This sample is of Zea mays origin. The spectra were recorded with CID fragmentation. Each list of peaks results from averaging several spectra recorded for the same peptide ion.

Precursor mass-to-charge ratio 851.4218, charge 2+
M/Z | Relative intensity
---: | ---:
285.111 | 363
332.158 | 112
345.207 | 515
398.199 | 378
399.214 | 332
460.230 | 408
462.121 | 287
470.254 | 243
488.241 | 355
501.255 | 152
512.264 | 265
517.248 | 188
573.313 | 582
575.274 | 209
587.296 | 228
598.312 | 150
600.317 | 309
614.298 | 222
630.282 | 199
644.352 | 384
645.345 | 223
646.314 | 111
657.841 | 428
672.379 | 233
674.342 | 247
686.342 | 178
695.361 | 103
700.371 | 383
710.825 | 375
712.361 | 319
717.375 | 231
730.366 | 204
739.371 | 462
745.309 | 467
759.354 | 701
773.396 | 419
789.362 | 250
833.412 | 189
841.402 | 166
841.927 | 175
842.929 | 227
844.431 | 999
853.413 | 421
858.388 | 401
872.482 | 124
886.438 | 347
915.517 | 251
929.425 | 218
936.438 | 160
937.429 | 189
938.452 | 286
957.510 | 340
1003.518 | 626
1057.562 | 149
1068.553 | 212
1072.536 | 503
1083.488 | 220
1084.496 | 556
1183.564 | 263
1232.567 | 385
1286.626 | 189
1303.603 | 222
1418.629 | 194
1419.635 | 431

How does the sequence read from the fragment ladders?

For the precursor at m/z 851.4218 in charge state 2+, the neutral mass is 1700.829 Da.

y ladder from the C-terminus, baseline water + proton = 19.018:
y(n) 345.207: +326.189 = a stretch that the mass alone does not identify
y(n) 460.230: +115.023 = D
y(n) 573.313: +113.083 = L/I
y(n) 644.352: +71.039 = A
y(n) 773.396: +129.044 = E
y(n) 844.431: +71.035 = A
y(n) 957.510: +113.079 = L/I
y(n) 1072.536: +115.026 = D
y(n) 1232.567: +160.031 = a gap that could be C + G
y(n) 1303.603: +71.036 = A
y(n) 1418.629: +115.026 = D
From the last y ion to the whole peptide (MH+): 283.21 = a stretch that the mass alone does not identify

b ions read from the N-terminal end; the starting point is a proton (1.007):
b(n) 399.214: +398.207 = a stretch that the mass alone does not identify
b(n) 470.254: +71.040 = A
b(n) 630.282: +160.028 = a gap that could be C + G
b(n) 745.309: +115.027 = D
b(n) 858.388: +113.079 = L/I
b(n) 929.425: +71.037 = A

These singly charged ions give only part of the sequence: [gap 283.21]DA[gap 160.028]DLAEALD[gap 326.189]. Any L could be I.

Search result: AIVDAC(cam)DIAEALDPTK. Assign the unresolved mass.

283.21 Da is AIV, whose residues add up to 283.190.
160.028 Da is C(cam), whose residues add up to 160.031.
326.189 Da is PTK, whose residues add up to 326.195.
Peptide mass: 1700.829 Da (calculated).

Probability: 0.99
Labelled peaks:
y3 345.207
b4 399.214
y4 460.230
int DAC(cam)D 462.121
b5 470.254
y5 573.313
b6 630.282
y6 644.352
y6 isotope 645.345
b7 745.309
y14^2+ 759.354
y7 773.396
y8 844.431
b8 858.388
b9 929.425
y9 957.510
y10 1072.536
y11 1232.567
y12 1303.603
y13 1418.629